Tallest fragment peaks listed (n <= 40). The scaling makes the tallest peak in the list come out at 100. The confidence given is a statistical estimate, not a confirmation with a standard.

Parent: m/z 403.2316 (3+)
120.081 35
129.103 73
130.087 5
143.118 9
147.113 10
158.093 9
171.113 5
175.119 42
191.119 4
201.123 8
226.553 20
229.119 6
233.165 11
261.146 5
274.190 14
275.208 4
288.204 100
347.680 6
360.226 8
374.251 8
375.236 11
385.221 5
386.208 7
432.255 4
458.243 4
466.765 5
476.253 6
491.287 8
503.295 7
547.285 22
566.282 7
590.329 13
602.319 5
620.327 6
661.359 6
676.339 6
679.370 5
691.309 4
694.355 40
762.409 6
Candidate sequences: {"FKGLTASEARK": "confident"}
Formula: C53H90N16O16
Theoretical neutral mass: 1206.6721 Da
Error: +0.7 ppm
From protein: Valine--tRNA ligase (valS, H9UBI1)
Residues: 307-317
Protein's organism: Fervidobacterium pennivorans
Neutral mass: 1206.673 Da
Stretches of unproven order: F1-K2, G3-L4, A9-R10
Assignments:
- y1, 147.11
- y3, 374.25
- y4, 503.30
- y5, 590.33
- y6, 661.36
- y7, 762.41
- y9(2+), 466.77
- y1-H2O, 129.10
- y1-NH3, 130.09
- y9-NH3(2+), 458.24
- b3-H2O(2+), 158.09
- imm. F, 120.08

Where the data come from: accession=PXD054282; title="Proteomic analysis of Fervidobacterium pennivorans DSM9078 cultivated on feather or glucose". Species sampled: Fervidobacterium pennivorans DSM 9078. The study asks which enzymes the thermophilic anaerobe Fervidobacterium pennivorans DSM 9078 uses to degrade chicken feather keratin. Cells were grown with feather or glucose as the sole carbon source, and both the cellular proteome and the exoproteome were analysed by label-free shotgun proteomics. Sample details: strain: DSM 9078; genome: CP003260. Digestion: trypsin. Analysis was carried out on Orbitrap Exploris 480.